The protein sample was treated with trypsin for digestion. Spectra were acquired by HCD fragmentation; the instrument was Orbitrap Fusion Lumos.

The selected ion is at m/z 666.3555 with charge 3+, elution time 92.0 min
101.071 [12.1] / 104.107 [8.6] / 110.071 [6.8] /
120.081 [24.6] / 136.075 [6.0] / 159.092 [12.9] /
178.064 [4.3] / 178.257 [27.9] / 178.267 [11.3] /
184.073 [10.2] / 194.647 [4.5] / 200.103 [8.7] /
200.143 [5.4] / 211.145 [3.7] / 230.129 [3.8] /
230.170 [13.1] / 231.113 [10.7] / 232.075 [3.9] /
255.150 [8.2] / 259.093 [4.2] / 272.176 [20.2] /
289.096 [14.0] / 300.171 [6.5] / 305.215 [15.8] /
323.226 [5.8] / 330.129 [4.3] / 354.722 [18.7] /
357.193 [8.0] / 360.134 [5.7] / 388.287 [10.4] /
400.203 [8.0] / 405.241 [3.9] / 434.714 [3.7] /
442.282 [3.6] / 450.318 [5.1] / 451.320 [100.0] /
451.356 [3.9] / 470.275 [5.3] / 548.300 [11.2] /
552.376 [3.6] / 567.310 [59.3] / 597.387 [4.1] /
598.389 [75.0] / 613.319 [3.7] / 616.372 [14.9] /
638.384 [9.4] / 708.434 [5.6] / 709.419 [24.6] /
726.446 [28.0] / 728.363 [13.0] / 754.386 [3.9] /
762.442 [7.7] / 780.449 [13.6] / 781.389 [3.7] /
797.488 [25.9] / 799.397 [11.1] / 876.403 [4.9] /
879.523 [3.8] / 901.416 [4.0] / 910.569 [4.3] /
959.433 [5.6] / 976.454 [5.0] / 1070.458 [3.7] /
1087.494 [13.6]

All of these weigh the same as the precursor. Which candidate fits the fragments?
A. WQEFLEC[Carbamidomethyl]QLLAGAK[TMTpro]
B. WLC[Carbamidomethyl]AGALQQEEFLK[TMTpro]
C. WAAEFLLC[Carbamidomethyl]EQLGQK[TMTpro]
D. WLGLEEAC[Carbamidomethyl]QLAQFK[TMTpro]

(D)
How many b and y ions match? 1 for A, 2 for B, 1 for C and 12 for D.

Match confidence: confident, 99%
Interpreted peaks:
immonium Q	101.071
immonium F	120.081
immonium W	159.092
internal AQ	200.103
internal AC[Carbamidomethyl]	232.075
internal EE	259.093
a2	272.176
internal C[Carbamidomethyl]Q	289.096
b2	300.171
tag ion	305.215
internal EEA	330.129
b3	357.193
internal AC[Carbamidomethyl]Q	360.134
a4	442.282
y1	451.320
b4	470.275
y2	598.389
y3-H2O	708.434
y3-NH3	709.419
y3	726.446
b6	728.363
b7-H2O	781.389
y4	797.488
b7	799.397
y5	910.569
b8	959.433
b9-NH3	1070.458
b9	1087.494